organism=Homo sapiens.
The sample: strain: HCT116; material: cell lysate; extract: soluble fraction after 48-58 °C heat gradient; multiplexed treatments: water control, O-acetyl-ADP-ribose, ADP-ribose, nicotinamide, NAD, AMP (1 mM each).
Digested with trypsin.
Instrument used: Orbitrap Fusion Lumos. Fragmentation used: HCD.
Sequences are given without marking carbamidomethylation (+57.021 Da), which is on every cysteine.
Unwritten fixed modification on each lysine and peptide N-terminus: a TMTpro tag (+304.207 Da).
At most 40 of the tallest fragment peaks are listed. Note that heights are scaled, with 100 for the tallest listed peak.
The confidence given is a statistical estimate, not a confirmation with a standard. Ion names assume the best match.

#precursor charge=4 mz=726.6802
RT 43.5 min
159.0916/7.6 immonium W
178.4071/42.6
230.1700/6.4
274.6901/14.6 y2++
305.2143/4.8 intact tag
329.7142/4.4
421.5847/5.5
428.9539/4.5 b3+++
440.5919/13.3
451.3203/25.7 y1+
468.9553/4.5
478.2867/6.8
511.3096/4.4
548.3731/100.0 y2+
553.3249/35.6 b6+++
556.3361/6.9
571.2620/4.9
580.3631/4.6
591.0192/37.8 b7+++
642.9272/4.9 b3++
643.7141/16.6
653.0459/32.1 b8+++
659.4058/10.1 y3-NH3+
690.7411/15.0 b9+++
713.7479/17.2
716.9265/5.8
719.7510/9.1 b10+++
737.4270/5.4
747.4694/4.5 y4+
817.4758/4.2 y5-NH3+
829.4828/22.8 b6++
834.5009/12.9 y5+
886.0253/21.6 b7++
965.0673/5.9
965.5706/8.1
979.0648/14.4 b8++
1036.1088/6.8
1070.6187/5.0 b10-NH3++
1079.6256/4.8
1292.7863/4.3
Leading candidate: KKDEEDLWISAQPK
Assignment confidence: confident, 99%
Competing matches: -
Elemental formula: C107[13C]28H219N23[15N]8O37
Theoretical neutral mass: 2902.6910 Da
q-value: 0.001
Source protein: Uncharacterized protein KIAA0040 (KIAA0040, Q15053)
Organism: Homo sapiens
Order taken from the database: K1-D3, E4-D6, A11-Q12